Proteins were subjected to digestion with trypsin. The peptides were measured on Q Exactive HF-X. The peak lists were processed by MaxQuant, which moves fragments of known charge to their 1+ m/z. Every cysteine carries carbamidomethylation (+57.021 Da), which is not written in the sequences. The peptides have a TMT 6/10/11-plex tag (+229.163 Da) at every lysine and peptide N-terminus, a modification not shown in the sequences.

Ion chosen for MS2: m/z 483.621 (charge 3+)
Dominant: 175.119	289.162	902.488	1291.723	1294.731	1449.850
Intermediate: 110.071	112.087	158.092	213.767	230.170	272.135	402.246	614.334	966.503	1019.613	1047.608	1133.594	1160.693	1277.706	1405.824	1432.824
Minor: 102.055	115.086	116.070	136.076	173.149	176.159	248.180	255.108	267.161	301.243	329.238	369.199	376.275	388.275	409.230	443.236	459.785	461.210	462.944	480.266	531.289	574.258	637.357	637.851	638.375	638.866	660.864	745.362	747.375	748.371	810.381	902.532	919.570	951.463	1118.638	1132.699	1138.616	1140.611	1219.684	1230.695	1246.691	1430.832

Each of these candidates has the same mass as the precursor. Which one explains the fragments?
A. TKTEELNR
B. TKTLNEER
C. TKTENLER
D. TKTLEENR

A; TKTEELNR. b and y ions matched: 8 for A, 2 for B, 4 for C and 4 for D.

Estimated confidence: 0.99
Ion assignments: 102.055 (imm. E), 112.087 (imm. R-NH3), 158.092 (y1-NH3), 175.119 (y1), 230.170 (intact tag), 272.135 (y2-NH3), 289.162 (y2), 402.246 (y3), 459.785 (b4(2+)), 531.289 (y4), 1019.613 (a5), 1047.608 (b5), 1118.638 (y7), 1132.699 (a6), 1160.693 (b6)